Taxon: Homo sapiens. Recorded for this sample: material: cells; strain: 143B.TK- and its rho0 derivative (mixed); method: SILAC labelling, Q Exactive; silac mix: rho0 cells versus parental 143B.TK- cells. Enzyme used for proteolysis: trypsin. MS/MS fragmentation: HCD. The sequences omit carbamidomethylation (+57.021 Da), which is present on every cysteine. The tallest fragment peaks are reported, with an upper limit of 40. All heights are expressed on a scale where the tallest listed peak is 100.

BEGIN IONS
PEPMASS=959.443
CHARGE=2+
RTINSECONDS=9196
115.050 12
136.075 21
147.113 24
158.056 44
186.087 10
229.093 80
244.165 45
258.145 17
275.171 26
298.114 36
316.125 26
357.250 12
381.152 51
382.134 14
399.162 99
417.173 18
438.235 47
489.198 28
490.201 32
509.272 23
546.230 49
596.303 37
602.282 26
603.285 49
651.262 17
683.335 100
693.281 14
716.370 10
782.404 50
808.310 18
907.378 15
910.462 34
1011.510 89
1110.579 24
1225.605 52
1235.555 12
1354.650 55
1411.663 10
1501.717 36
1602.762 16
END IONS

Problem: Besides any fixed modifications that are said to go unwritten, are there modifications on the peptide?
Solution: Yes. Mods: carbamylation on the N-terminus.

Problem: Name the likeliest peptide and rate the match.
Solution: (carb)-NASTFEDVTQVSSAYQK - 0.99

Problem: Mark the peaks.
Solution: 147.11 (y1) | 275.17 (y2) | 438.24 (y3) | 509.27 (y4) | 596.30 (y5) | 683.34 (y6) | 782.40 (y7) | 910.46 (y8) | 1011.51 (y9) | 1110.58 (y10) | 1225.61 (y11) | 1354.65 (y12) | 1501.72 (y13) | 1602.76 (y14) | 158.06 (b1) | 229.09 (b2) | 316.13 (b3) | 417.17 (b4) | 693.28 (b6) | 808.31 (b7) | 907.38 (b8) | 1235.56 (b11) | 258.15 (y2-NH3) | 298.11 (b3-H2O) | 399.16 (b4-H2O) | 546.23 (b5-H2O) | 136.08 (Y immonium)